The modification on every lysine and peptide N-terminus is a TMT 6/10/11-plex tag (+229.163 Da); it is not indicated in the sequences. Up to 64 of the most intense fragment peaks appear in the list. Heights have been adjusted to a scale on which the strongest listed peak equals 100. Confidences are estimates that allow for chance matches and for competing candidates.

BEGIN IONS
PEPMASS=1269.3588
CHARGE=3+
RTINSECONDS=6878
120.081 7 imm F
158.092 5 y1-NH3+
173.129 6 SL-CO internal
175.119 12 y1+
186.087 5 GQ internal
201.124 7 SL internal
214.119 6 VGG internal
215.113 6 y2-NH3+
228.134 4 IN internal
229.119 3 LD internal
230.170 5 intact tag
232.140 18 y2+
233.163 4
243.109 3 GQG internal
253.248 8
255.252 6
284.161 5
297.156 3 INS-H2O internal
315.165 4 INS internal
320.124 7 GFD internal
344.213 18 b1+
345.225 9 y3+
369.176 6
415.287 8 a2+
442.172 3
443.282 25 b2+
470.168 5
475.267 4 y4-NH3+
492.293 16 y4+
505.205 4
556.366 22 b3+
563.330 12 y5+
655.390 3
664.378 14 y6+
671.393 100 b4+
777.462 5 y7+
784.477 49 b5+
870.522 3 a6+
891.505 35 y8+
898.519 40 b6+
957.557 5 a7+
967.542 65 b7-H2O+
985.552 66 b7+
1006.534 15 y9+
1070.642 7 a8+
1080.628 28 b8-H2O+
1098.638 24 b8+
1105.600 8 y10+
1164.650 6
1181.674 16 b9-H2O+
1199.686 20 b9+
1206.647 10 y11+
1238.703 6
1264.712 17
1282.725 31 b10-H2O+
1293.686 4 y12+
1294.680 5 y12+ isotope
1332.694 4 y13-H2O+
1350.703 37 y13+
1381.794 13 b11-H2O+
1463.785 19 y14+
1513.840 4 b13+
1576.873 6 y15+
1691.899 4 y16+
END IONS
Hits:
#1 NVLDINSLTTVGGVIGQGFDILGSTVDNLTAFLGR	high
Elemental formula: C166[13C]4H278N43[15N]O54

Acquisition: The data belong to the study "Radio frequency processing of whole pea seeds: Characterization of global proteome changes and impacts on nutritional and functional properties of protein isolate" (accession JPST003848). Source species: Lathyrus oleraceus subsp. oleraceus. The protease here was trypsin. The instrument in this experiment was Q Exactive.